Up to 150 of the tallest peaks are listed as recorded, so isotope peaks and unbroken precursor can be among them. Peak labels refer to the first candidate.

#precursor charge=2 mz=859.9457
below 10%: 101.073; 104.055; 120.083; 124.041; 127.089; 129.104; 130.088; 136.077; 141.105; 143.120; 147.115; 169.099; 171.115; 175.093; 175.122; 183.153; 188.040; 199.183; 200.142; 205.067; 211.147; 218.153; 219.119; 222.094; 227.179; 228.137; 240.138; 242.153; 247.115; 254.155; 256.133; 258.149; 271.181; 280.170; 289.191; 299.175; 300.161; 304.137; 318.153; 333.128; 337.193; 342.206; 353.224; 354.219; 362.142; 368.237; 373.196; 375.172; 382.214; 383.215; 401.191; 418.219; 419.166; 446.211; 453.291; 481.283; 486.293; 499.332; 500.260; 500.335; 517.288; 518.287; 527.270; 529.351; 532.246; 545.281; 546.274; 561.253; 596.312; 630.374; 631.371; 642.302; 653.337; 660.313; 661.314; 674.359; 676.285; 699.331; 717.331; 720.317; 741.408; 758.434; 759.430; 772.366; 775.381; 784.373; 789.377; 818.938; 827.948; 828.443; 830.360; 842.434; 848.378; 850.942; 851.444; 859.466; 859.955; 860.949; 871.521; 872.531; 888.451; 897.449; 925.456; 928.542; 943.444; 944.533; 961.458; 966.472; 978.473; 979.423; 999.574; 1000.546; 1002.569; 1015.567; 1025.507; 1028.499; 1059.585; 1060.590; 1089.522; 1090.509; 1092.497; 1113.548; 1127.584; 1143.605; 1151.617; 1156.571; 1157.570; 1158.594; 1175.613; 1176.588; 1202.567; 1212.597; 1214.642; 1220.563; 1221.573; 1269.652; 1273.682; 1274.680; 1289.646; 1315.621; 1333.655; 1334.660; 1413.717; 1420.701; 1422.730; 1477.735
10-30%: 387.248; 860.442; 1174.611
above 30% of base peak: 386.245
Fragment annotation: 147.115 = y_1; 218.153 = y_2; 289.191 = y_3; 386.245 = y_4; 499.332 = y_5; 630.374 = y_6; 758.434 = y_7; 871.521 = y_8; 1002.569 = y_9; 1059.585 = y_10; 1174.611 = y_11; 1273.682 = y_12; 1477.735 = y_14; 242.153 = b_3; 299.175 = b_4; 446.211 = b_5; 545.281 = b_6; 660.313 = b_7; 717.331 = b_8; 848.378 = b_9; 961.458 = b_10; 1089.522 = b_11; 1220.563 = b_12; 1333.655 = b_13; 129.104 = y_1-H2O; 130.088 = y_1-NH3; 200.142 = y_2-H2O; 271.181 = y_3-H2O; 368.237 = y_4-H2O; 741.408 = y_7-NH3; 382.214 = b_5-CH4SO; 481.283 = b_6-CH4SO; 527.270 = b_6-H2O; 596.312 = b_7-CH4SO; 642.302 = b_7-H2O; 653.337 = b_8-CH4SO; 784.373 = b_9-CH4SO; 830.360 = b_9-H2O; 943.444 = b_10-H2O; 1156.571 = b_12-CH4SO; 1269.652 = b_13-CH4SO; 101.073 = a_2; 418.219 = a_5; 517.288 = a_6; 827.948 = prec-CH4SO^2; 850.942 = prec-H2O^2; 141.105 = PA-CO internal; 143.120 = GL-CO internal; 169.099 = PA internal; 171.115 = GL internal; 183.153 = IP-CO internal; 205.067 = GM[Oxidation] internal; 211.147 = IP internal; 219.119 = M[Oxidation]V-CO internal; 228.137 = GLG internal; 240.138 = PAA internal; 247.115 = M[Oxidation]V internal; 304.137 = GM[Oxidation]V internal; 318.153 = LGM[Oxidation] internal; 353.224 = IPAA internal; 362.142 = M[Oxidation]VD internal; 373.196 = MLQ internal; 375.172 = GLGM[Oxidation] internal; 419.166 = GM[Oxidation]VD internal; 104.055 = immonium M; 383.215 = b_5-CH4SO 13C; 387.248 = y_4 13C; 500.335 = y_5 13C; 518.287 = a_6 13C; 661.314 = b_7 13C; 828.443 = prec-CH4SO^2 13C; 851.444 = prec-H2O^2 13C; 872.531 = y_8 13C; 1060.590 = y_10 13C; 1157.570 = b_12-CH4SO 13C; 1175.613 = y_11 13C; 1221.573 = b_12 13C; 1274.680 = y_12 13C; 1334.660 = b_13 13C
Likeliest peptide: AGLGM[Oxidation]VDGMLQMIPAAK
P(correct): 0.99
Theoretical neutral mass: 1717.8565 Da | Protein's organism: Carnobacterium divergens | Neutral mass: 1717.877 Da | Residues whose order the peaks leave open: A1-L3

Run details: Recorded for this sample: material: bacterial cells; medium: meat simulation medium; time: exponential growth phase. Proteins were cut into peptides with trypsin. The measurements used Q Exactive HF-X as the mass spectrometer and HCD for fragmentation.